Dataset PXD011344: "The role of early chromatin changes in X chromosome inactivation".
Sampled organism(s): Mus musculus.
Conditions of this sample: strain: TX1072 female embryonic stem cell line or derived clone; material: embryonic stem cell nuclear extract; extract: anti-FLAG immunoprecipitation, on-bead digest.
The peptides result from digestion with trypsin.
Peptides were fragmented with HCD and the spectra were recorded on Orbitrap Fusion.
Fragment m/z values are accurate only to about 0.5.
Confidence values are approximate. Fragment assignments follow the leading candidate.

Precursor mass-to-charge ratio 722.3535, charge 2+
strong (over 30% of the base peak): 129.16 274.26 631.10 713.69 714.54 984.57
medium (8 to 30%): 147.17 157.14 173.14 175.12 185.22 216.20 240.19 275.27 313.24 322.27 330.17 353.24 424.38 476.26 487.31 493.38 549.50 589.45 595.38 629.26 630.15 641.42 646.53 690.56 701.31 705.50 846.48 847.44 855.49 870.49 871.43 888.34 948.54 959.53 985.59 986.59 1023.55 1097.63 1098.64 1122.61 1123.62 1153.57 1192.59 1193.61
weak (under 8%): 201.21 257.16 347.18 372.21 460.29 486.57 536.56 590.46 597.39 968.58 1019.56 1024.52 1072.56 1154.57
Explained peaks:
y1 +R: 175.12
y2 +V: 274.26
y4 +SD: 476.26
y5 +I: 589.45
y8 +SGH: 870.49
y9 +N: 984.57
y10 +L: 1097.63
y10++: 549.50
b2 +QW[Dioxidation]: 347.18
b3 +L: 460.29
b7: 855.49
b8 +I: 968.58
y1-H2O: 157.14
y2-NH3: 257.16
y3-NH3: 372.21
b2-NH3: 330.17
b6-NH3: 701.31
b10-NH3: 1153.57
precursor-H2O++: 713.69
y5 isotope: 590.46
y8 isotope: 871.43
y9 isotope: 985.59
y10 isotope: 1098.64
b10-NH3 isotope: 1154.57
Match: QW[Dioxidation]LNSGHISDVR
P(correct): 90%
Calculated monoisotopic mass: 1442.6902 Da
Cleavages seen: 7 of 11
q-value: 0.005
Source protein: Protein phosphatase 1 regulatory subunit 12A (Ppp1r12a, Q9DBR7)
Location: 183-194